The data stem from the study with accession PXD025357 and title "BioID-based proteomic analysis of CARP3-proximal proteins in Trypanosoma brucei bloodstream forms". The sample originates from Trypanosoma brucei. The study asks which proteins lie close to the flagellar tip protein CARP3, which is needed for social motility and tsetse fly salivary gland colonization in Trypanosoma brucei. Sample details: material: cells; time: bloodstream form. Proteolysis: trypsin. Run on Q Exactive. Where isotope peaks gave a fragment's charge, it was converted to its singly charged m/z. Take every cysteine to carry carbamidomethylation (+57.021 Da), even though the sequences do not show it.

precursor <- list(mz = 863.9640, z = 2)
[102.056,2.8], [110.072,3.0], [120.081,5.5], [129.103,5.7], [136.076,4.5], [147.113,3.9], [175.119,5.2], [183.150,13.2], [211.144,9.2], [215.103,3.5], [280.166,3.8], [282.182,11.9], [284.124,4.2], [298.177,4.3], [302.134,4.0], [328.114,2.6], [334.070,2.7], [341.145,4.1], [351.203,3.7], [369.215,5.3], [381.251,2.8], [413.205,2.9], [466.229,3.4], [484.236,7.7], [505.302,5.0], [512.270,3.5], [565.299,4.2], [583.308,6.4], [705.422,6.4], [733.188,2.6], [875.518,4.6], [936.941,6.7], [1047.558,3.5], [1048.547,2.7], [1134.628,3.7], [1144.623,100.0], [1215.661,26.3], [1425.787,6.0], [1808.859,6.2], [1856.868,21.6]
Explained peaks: 129.103 -> y1-H2O | 147.113 -> y1 | 183.150 -> internal PI-CO | 211.144 -> internal PI | 215.103 -> b2 | 280.166 -> internal SPI-H2O | 282.182 -> internal PIA | 284.124 -> b3-H2O | 298.177 -> internal SPI | 302.134 -> b3 | 341.145 -> internal APGD | 369.215 -> internal SPIA | 413.205 -> internal DSPI | 505.302 -> y5 | 512.270 -> b5 | 565.299 -> b6-H2O | 583.308 -> b6 | 705.422 -> y7 | 875.518 -> y9 | 1047.558 -> y11 | 1144.623 -> y12 | 1215.661 -> y13 | 1425.787 -> y15
Peptide: VDSPIAPGDAVSITSGIK
P(correct): 99%
Modified residues: none
Monoisotopic mass: 1725.9149 Da
Error: -0.8 ppm
Order not shown by the fragments: V1-D2, P4-I5, G8-D9, A10-V11, S12-I13, T14-I17